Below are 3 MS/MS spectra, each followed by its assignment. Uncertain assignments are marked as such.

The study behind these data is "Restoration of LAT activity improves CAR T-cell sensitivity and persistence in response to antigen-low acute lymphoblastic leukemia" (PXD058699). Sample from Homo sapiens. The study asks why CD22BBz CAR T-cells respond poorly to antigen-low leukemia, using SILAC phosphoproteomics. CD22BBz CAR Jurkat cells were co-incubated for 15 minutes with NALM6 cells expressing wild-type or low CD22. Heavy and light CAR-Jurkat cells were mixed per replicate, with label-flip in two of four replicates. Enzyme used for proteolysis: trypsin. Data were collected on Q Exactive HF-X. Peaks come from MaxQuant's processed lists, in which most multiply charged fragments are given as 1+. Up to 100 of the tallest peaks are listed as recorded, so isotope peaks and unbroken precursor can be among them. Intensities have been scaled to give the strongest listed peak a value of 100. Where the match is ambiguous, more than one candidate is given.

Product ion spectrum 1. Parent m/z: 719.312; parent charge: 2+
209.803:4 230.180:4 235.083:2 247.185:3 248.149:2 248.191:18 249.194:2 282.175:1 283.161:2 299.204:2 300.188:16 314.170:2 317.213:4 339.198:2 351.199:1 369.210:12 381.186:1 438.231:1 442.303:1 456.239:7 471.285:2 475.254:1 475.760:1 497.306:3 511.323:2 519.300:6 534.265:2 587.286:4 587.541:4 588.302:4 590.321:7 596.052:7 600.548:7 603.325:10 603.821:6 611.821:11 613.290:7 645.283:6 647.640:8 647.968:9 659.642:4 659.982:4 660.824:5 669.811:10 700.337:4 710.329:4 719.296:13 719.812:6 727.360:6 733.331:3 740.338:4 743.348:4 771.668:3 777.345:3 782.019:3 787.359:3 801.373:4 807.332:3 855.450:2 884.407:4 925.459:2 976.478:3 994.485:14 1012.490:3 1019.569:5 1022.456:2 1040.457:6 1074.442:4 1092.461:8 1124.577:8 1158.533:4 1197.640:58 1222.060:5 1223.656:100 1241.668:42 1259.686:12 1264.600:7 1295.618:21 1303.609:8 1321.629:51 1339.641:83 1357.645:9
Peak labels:
248.191	y2 +PK(+4)
613.290	y5 +PTS(ph)
787.359	y7 +SS
884.407	y8 +P
300.188	b2 +R(+6)H
230.180	y2-H2O
317.213	y3-H3PO4
1040.457	y10-H3PO4
282.175	b2-H2O
283.161	b2-NH3
369.210	b3-H3PO4
456.239	b4-H3PO4
727.360	b7-H3PO4
807.332	b7-H2O
925.459	b9-H3PO4
1092.461	b10-H3PO4
249.194	y2 isotope
Putative IDs:
#1 R(+6)HS(ph)SPSSPTS(ph)PK(+4), probability 60%
#2 R(+6)HSS(ph)PSSPTS(ph)PK(+4), probability 30%
The peaks do not settle the modification site.

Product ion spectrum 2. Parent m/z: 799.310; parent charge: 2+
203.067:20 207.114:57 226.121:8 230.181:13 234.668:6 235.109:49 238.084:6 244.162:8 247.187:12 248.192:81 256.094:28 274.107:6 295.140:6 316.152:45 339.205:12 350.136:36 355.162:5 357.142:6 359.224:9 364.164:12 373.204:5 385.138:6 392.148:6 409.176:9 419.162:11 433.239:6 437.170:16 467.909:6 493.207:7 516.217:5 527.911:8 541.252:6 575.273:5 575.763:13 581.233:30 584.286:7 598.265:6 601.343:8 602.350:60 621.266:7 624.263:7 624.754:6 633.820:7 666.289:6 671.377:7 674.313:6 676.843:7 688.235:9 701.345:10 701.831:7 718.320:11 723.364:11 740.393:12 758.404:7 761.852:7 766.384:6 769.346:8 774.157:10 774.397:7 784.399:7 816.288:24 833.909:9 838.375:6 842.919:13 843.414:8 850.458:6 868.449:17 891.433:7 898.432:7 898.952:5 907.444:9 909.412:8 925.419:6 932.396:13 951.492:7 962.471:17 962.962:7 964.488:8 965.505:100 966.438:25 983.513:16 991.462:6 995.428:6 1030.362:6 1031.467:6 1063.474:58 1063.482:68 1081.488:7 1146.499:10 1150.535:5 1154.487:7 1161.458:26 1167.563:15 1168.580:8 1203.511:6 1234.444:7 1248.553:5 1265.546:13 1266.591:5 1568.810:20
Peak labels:
248.192	y2 +PK(+4)
602.350	y5 +PEQ
769.346	y6 +S(ph)
1161.458	y10
581.233	y10 2+
624.754	y11 2+ +S
235.109	b2 +YA
350.136	b3 +D
437.170	b4 +S
230.181	y2-H2O
359.224	y3-NH3
838.375	y7-H3PO4
909.412	y8-H3PO4
1063.474	y10-H3PO4
575.763	y11-H3PO4 2+
1265.546	y12-H3PO4
419.162	b4-H2O
207.114	a2
409.176	a4
226.121	internal PGA
256.094	internal ADS-H2O
274.107	internal ADS
355.162	internal PEQ
357.142	internal DSPG
Putative IDs:
#1 YADSPGAS(ph)S(ph)PEQPK(+4), probability 99%
Chemical formula: C61H90[2H]4N16O30P2

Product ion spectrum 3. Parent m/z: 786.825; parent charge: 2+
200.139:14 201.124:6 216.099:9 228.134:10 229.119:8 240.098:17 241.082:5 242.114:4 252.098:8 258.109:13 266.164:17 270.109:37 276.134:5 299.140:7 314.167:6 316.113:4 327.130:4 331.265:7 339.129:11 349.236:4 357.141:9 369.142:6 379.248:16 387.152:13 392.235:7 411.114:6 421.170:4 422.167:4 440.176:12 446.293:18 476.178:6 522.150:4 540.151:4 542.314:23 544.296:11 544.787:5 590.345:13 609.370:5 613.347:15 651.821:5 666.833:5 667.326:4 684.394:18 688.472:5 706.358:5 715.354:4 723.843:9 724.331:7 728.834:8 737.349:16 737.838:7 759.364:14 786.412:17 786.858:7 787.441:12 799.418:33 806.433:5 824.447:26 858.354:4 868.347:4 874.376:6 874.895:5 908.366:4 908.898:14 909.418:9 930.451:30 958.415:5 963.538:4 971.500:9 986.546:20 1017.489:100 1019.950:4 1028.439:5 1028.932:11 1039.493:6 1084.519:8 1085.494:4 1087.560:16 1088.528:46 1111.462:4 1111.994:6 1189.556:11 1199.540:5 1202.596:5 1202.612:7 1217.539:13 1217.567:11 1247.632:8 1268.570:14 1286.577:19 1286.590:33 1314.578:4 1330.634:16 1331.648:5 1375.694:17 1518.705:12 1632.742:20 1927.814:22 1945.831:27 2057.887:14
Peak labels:
266.164	y2 +DK(+4)
379.248	y3 +L
542.314	y4 +Y
613.347	y5 +A
684.394	y6 +A
799.418	y7 +D
930.451	y8 +M
1017.489	y9 +S
1088.528	y10 +A
1217.567	y11 +E
1199.540	y11-H2O
1286.590	y12-H3PO4
258.109	b3-H3PO4
387.152	b4-H3PO4
737.838	parent-H3PO4 2+
421.170	internal DAAY
Putative IDs:
#1 TSS(ph)EASMDAAYLDK(+4), probability 45%
#2 TS(ph)SEASMDAAYLDK(+4), probability 30%
#3 T(ph)SSEASMDAAYLDK(+4), probability 20%
The peaks do not settle the modification site.